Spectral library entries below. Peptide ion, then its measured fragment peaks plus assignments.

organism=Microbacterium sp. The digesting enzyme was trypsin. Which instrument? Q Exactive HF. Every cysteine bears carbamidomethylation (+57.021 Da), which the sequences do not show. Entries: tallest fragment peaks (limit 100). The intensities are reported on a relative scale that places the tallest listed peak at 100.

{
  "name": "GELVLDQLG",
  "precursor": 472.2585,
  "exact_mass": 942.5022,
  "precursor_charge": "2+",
  "mz": [70.0658, 72.0814, 76.0398, 84.0449, 84.0814, 86.0970, 87.0557, 101.0714, 102.0550, 120.0806, 129.1018, 133.0607, 141.0654, 147.1127, 158.0929, 159.0765, 175.1189, 185.1650, 187.0715, 189.1234, 197.1287, 213.1599, 244.0925, 272.1606, 300.1550, 340.1488, 357.1762, 371.2277, 399.2253, 413.2459, 441.2682, 456.2429, 510.2491, 837.3147],
  "intensity": [6, 8, 1, 9, 1, 100, 2, 12, 2, 1, 1, 4, 8, 1, 2, 11, 5, 7, 21, 8, 2, 7, 15, 2, 24, 1, 12, 2, 6, 1, 1, 1, 2, 1],
  "ion": ["", "imm(V)", "y(1)", "imm(E-H2O)", "", "imm(L/I)", "", "imm(Q)", "imm(E)", "", "", "", "", "", "", "a(2)", "", "internal LV-CO", "b(2)", "y(2)", "", "internal LV", "internal DQ", "a(3)", "b(3)", "", "internal LDQ", "a(4)", "b(4)", "", "internal LVLD", "internal VLDQ", "", ""]
}
Est. probability: 0.99

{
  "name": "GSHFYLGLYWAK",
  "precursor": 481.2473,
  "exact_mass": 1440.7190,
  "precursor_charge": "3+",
  "mz": [110.0718, 119.0497, 120.0811, 129.1025, 130.0656, 130.0861, 132.0816, 136.0759, 143.1180, 147.1128, 159.0917, 165.1025, 170.0602, 171.1131, 181.0970, 191.0805, 200.1398, 218.1502, 225.0994, 246.0988, 249.1601, 257.1393, 258.1243, 264.1095, 282.1198, 283.1455, 285.1351, 289.1548, 304.1284, 322.1542, 332.1725, 334.1754, 350.1411, 350.1848, 372.1648, 387.2086, 400.1593, 401.1937, 404.2295, 421.1884, 429.1871, 463.2376, 469.2576, 497.2497, 520.2556, 564.2582, 567.2930, 591.2937, 592.2512, 599.2929, 649.2787, 660.3144, 680.3776, 705.3334, 734.3651, 737.3979, 762.3583, 875.4366],
  "intensity": [23, 5, 36, 18, 7, 8, 1, 100, 21, 18, 23, 2, 1, 6, 5, 8, 4, 36, 2, 5, 5, 2, 2, 5, 23, 2, 5, 2, 2, 11, 5, 9, 9, 7, 2, 1, 4, 6, 25, 2, 18, 1, 2, 9, 2, 7, 34, 1, 15, 2, 4, 2, 4, 1, 2, 23, 10, 1],
  "ion": ["imm(H)", "", "imm(F)", "y(1)-H2O", "", "y(1)-NH3", "", "imm(Y)", "internal LG-CO", "y(1)", "imm(W)", "", "", "internal LG", "", "", "y(2)-H2O", "y(2)", "internal SH", "", "", "internal HF-CO", "internal WA", "b(3)-H2O", "b(3)", "", "internal HF", "", "", "", "", "internal YLG", "", "", "internal SHF", "", "", "a(4)", "y(3)", "internal YWA", "b(4)", "internal LYW", "", "", "internal GLYW", "a(5)", "y(4)", "", "b(5)", "", "", "", "y(5)", "b(6)", "a(7)", "y(6)", "b(7)", "b(8)"]
}
Est. probability: 0.99

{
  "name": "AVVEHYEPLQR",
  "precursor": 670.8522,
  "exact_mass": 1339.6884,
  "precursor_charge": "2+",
  "mz": [110.0715, 129.1025, 143.1180, 170.7125, 171.1129, 175.1187, 229.1186, 249.0979, 267.1092, 270.1808, 301.1278, 366.1802, 508.2858, 513.3118, 536.2761, 642.3490, 805.4236, 828.3942, 942.4755, 1071.5225, 1170.6072],
  "intensity": [58, 10, 49, 6, 86, 28, 9, 10, 7, 13, 9, 7, 23, 70, 21, 45, 100, 10, 57, 41, 8],
  "ion": ["imm(H)", "", "a(2)", "", "b(2)", "y(1)", "internal VE", "internal EH-H2O", "internal EH", "b(3)", "internal HY", "", "a(5)", "y(4)", "b(5)", "y(5)", "y(6)", "b(7)", "y(7)", "y(8)", "y(9)"]
}
Est. probability: 0.99

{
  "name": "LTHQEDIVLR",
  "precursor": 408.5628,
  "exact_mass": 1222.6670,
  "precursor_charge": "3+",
  "mz": [86.0970, 102.0549, 104.0533, 110.0719, 112.0877, 129.1022, 130.0863, 136.0754, 140.0712, 145.0974, 147.1132, 158.0926, 173.0921, 175.1190, 185.1651, 215.1394, 218.1509, 239.1139, 288.2025, 336.8017, 352.1966, 387.2718, 399.2086, 500.3556, 512.2909, 611.2386, 643.3337, 724.3227, 872.4848],
  "intensity": [100, 3, 3, 12, 2, 14, 4, 2, 3, 12, 3, 3, 9, 25, 4, 4, 7, 9, 17, 4, 3, 17, 3, 3, 6, 2, 4, 8, 4],
  "ion": ["imm(L/I)", "imm(E)", "", "imm(H)", "imm(R-NH3)", "", "", "", "", "", "", "y(1)-NH3", "", "y(1)", "", "b(2)", "", "internal TH", "y(2)", "", "b(3)", "y(3)", "", "y(4)", "", "", "", "b(6)", "y(7)"]
}
Est. probability: 0.99